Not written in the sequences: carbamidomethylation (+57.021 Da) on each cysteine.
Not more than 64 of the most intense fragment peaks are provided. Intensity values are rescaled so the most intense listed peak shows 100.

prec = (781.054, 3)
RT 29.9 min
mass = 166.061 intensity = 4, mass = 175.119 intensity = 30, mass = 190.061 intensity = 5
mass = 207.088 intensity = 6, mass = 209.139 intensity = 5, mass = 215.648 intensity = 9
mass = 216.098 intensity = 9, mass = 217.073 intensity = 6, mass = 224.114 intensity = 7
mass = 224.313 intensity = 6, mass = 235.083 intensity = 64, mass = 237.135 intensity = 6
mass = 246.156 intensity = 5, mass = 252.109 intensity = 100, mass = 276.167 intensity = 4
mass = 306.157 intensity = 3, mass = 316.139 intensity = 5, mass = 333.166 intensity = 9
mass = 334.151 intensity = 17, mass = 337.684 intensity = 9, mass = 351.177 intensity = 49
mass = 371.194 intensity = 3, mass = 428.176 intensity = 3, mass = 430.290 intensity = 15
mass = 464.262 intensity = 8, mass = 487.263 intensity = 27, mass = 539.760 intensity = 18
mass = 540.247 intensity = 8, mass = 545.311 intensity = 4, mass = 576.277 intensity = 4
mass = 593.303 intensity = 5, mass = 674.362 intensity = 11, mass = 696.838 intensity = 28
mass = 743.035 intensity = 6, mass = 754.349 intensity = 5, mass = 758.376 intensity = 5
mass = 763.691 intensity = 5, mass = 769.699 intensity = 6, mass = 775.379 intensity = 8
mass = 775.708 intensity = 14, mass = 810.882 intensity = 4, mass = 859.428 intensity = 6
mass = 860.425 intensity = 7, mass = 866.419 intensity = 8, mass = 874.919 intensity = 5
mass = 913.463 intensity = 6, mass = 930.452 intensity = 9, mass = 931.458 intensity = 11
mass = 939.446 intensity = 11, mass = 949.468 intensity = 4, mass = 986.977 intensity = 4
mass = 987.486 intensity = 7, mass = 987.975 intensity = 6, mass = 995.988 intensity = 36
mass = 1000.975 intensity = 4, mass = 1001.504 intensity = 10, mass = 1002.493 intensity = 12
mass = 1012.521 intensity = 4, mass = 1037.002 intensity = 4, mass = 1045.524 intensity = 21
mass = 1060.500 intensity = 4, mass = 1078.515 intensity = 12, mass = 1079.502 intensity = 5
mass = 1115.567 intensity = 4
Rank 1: NHVLEQLDKADSTTDEDVRR (99%)
Theoretical neutral mass: 2340.1306 Da; Bond coverage: 12 of 19; Measured neutral mass: 2340.140 Da; Order not shown by the fragments: Q6-L7, K9-D11, S12-D15, V18-R19
Peak identities: 175.119 [y1] | 209.139 [HV-CO internal] | 215.648 [y3++] | 224.114 [a2] | 235.083 [b2-NH3] | 237.135 [HV internal] | 252.109 [b2] | 333.166 [b3-H2O] | 334.151 [b3-NH3] | 337.684 [y5++] | 351.177 [b3] | 371.194 [LEQ internal] | 430.290 [y3] | 464.262 [b4] | 539.760 [y9++] | 545.311 [y4] | 576.277 [b5-NH3] | 593.303 [b5] | 674.362 [y5] | 696.838 [y12++] | 743.035 [y19+++] | 754.349 [y13++] | 775.379 [parent-NH3+++] | 775.708 [parent-NH3+++ M+1] | 866.419 [y15-NH3++] | 874.919 [y15++] | 931.458 [b8-H2O] | 939.446 [y16++] | 949.468 [b8] | 986.977 [y17-H2O++] | 987.486 [y17-NH3++] | 995.988 [y17++] | 1037.002 [y18-NH3++] | 1045.524 [y18++] | 1060.500 [y9-H2O] | 1078.515 [y9]

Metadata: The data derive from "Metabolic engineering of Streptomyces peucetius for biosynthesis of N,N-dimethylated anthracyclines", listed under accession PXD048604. The origin of the sample is Streptomyces peucetius subsp. caesius. The peptides come from proteins digested with trypsin. Tandem mass spectra were obtained on Q Exactive HF by means of HCD fragmentation.